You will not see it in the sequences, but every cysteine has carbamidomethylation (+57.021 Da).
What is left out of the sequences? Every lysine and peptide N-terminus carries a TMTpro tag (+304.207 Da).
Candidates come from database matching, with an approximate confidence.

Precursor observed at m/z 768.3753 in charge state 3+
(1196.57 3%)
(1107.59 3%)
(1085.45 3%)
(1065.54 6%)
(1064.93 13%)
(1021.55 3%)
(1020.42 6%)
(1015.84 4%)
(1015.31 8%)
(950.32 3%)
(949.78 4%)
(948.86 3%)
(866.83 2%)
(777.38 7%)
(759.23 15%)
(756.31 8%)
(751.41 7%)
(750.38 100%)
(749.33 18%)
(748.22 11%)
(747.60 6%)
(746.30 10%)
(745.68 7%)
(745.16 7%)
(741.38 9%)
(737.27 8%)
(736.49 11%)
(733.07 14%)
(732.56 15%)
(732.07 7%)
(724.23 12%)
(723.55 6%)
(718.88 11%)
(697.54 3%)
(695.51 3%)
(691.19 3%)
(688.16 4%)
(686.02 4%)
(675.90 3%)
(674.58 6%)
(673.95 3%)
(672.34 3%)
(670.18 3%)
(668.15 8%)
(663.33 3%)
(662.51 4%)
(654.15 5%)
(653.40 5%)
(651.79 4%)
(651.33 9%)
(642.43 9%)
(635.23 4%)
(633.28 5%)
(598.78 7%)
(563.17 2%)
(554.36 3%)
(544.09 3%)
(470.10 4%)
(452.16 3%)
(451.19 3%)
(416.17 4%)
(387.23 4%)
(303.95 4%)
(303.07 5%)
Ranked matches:
#1 FCNSPANTSSGDCTLLVR	0.90
Error: +1.5 ppm; Matched intensity: 15%; Backbone bonds with an ion: 9 of 17; Protein: Lipoprotein (KY5_0159c, A0A291Q0Z9); Protein positions: 367-384
Labelled peaks:
- y3, 387.23
- b1, 452.16
- y10^2, 554.36
- b9^2, 642.43
- b10^2, 686.02
- y13^2, 697.54
- y14^2, 746.30
- b16^2, 1015.31
- y9, 1020.42
- y9+i, 1021.55
- b17^2, 1064.93
- y10, 1107.59
- b8, 1196.57

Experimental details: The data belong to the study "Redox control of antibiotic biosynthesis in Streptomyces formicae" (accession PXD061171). The biological source of the sample is Streptomyces formicae. Protein digestion was performed with trypsin. Spectra were acquired by CID fragmentation; the instrument was Orbitrap Eclipse. The fragment scans are low resolution (about ±0.5 m/z).